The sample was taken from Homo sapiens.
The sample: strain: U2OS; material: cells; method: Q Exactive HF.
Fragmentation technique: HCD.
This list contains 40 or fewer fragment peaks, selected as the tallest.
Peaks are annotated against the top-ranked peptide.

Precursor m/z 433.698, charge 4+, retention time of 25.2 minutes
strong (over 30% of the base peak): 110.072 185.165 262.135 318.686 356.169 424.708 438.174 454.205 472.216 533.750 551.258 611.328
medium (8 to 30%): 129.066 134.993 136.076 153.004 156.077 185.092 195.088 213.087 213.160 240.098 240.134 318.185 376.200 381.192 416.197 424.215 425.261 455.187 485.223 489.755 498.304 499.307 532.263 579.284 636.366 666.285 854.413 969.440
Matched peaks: 533.75 is y9 2+, 438.17 is b4, 356.17 is y9 3+, 110.07 is immonium H, 551.26 is b5, 611.33 is y5, 195.09 is b2, 156.08 is y1, 666.29 is b6, 854.41 is y7, 213.09 is internal-DP, 969.44 is y8, 425.26 is y3, 185.09 is internal-DP-CO, 485.22 is y8 2+
Candidates, best first:
- GHQDLDPDNEGELRH - 99%
PTMs: none | Source protein: Zinc transporter ZIP10 (SLC39A10, Q9ULF5) | Location: 293-307 | Taxon: Homo sapiens | Order not shown by the fragments: G1-H2, Q3-D4, N9-E10, G11-E12, L13-R14